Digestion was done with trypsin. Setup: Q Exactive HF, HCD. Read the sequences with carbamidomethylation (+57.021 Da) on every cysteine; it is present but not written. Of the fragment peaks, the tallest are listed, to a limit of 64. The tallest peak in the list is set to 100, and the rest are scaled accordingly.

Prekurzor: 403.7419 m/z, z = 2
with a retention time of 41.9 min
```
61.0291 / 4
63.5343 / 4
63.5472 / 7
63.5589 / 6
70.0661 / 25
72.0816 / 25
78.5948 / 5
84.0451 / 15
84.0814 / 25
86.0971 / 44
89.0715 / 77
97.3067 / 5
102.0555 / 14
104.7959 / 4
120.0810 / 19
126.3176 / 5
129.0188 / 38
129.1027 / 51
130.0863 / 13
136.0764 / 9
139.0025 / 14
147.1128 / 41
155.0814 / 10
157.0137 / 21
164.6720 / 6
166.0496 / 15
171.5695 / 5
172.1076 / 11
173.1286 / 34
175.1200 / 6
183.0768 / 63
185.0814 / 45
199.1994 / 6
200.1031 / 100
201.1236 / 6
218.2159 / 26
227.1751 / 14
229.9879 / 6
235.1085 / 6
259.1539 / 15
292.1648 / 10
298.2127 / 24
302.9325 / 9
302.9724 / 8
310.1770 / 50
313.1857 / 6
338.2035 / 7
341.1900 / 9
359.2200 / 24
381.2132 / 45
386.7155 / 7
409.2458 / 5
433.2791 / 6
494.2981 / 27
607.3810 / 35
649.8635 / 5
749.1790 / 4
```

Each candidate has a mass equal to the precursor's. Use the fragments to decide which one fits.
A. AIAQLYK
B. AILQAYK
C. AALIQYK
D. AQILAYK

Candidate D: AQILAYK. Looking at matched b and y ions, we get 2 for A, 4 for B, 2 for C and 7 for D.

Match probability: 99%
Fragment assignments: 84.0451 [immonium Q-NH3], 84.0814 [immonium K-NH3], 86.0971 [immonium L/I], 129.1027 [y1-H2O], 130.0863 [y1-NH3], 136.0764 [immonium Y], 147.1128 [y1], 172.1076 [a2], 183.0768 [b2-NH3], 200.1031 [b2], 227.1751 [int. IL], 235.1085 [int. AY], 292.1648 [y2-H2O], 298.2127 [int. ILA], 310.1770 [y2], 313.1857 [b3], 381.2132 [y3], 409.2458 [b4-NH3], 494.2981 [y4], 607.3810 [y5]